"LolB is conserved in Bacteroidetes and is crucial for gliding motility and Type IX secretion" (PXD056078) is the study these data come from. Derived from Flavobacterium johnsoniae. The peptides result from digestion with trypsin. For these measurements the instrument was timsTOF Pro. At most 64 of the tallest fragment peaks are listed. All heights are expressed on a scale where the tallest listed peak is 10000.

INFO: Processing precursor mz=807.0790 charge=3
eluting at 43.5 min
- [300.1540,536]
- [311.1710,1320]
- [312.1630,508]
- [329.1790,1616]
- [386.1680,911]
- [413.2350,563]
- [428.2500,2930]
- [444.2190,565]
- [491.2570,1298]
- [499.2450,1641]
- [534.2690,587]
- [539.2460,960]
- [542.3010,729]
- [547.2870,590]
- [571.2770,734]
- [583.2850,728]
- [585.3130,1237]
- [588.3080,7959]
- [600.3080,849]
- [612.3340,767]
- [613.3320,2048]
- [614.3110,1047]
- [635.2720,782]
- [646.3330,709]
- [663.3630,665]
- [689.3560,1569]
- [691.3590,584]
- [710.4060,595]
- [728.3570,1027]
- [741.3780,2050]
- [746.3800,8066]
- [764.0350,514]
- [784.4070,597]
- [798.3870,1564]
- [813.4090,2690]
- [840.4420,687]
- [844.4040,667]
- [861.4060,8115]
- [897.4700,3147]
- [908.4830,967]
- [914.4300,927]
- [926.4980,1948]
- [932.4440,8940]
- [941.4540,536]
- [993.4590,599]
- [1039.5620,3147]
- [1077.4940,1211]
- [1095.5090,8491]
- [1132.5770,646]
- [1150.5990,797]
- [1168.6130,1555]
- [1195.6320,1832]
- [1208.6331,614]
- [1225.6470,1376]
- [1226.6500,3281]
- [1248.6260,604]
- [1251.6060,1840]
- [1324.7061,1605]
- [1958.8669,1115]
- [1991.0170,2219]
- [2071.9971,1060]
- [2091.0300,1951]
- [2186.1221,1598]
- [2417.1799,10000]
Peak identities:
491.2570 y4
588.3080 y5
689.3560 y6
746.3800 y7
861.4060 y8
932.4440 y9
1095.5090 y10
1251.6060 y12
2091.0300 y21
329.1790 b3
428.2500 b4
600.3080 b6
813.4090 b9
926.4980 b10
1039.5620 b11
1168.6130 b12
1225.6470 b13
1324.7061 b14
571.2770 y5-NH3
728.3570 y7-H2O
914.4300 y9-H2O
1077.4940 y10-H2O
539.2460 y10-H2O 2+
2186.1221 y22-H2O
311.1710 b3-H2O
908.4830 b10-H2O
1150.5990 b12-H2O
1208.6331 b13-NH3
300.1540 internal LEG
ID: NTLVN(+0.98)GGGVILEGVYADGTPNTTR
Confidence: 0.85
Alternative assignments: something unlisted - 0.15
Mods: deamidation on N5 | Chemical formula: C103H167N29O38 | Calculated monoisotopic mass: 2418.2027 Da | Explained intensity: 62% | Bonds covered: 15 of 23 | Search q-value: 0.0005